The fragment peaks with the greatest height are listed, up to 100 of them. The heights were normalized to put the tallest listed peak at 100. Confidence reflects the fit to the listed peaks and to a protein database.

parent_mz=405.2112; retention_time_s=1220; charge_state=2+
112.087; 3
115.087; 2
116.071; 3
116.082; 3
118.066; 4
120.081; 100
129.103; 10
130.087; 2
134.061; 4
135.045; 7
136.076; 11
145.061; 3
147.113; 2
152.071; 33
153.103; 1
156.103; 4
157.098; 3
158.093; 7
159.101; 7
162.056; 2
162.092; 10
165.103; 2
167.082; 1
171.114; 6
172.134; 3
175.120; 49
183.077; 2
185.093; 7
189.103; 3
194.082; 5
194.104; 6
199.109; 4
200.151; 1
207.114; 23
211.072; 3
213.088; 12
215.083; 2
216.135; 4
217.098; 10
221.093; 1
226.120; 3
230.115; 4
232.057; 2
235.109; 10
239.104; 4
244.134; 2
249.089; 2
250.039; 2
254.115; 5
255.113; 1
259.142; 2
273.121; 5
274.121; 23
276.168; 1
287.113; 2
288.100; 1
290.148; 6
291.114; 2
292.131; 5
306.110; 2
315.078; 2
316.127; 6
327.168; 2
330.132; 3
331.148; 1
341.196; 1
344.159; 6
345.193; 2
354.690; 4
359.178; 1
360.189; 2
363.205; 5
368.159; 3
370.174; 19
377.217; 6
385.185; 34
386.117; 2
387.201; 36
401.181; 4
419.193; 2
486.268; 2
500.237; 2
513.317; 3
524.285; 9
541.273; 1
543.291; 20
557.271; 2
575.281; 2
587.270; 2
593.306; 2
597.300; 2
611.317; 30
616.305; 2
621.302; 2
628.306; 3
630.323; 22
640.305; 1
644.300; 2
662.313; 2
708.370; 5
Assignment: TPSFTTR
How sure: 99%
Modifications: none
Molecular formula: C35H56N10O12
Calculated mass: 808.4079 Da
Cleavages seen: 6 of 6
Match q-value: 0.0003
Protein: Karst, isoform E (kst, A8JNJ6)
Precursor neutral mass: 808.408 Da
Labelled peaks: 175.12 = y1, 276.17 = y2, 377.22 = y3, 524.29 = y4, 611.32 = y5, 708.37 = y6, 354.69 = y6++, 199.11 = b2, 158.09 = y1-NH3, 259.14 = y2-NH3, 360.19 = y3-NH3, 593.31 = y5-H2O, 171.11 = a2, 112.09 = imm. R-NH3, 120.08 = imm. F

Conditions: In terms of species, the sample is from Drosophila melanogaster. The sample: strain: Schneider 2 (S2) cells; material: cultured cells; medium: Sf-900II serum-free medium. Enzyme: trypsin.